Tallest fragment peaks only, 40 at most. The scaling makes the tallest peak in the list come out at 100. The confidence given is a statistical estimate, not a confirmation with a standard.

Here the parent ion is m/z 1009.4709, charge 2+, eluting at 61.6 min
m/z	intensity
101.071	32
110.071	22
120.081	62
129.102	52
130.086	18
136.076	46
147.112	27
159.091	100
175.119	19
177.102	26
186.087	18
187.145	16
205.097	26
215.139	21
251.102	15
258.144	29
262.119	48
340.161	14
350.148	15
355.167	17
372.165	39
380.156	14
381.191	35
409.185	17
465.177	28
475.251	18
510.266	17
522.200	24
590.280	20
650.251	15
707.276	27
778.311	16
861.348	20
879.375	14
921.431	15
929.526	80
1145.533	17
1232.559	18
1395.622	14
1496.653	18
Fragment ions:
y1 +K	147.112
y4 +EAQ	475.251
y5 +D	590.280
y8 +SMI	921.431
y10 +HS	1145.533
y11 +S	1232.559
y12 +Y	1395.622
y13 +T	1496.653
b2 +GF	205.097
b3 +G	262.119
b4 +F	409.185
y1-H2O	129.102
y1-NH3	130.086
y2-NH3	258.144
a2	177.102
a4	381.191
int(IT-CO)	187.145
int(IT)	215.139
int(YS)	251.102
imm Q	101.071
imm H	110.071
imm F	120.081
imm Y	136.076
Rank 1: GFGFITYSHSSMIDEAQK
Probability correct: 0.99
Modified residues: none
Formula: C90H132N22O29S
Monoisotopic mass: 2016.9251 Da
Error: +1.0 ppm
Share of listed intensity explained: 56%
Observed mass: 2016.927 Da
Stretches of unproven order: G1-F2, H9-S10, S11-I13, E15-Q17

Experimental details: Sample species: Drosophila melanogaster. Protease: trypsin. How were the spectra acquired? On Q Exactive, using HCD.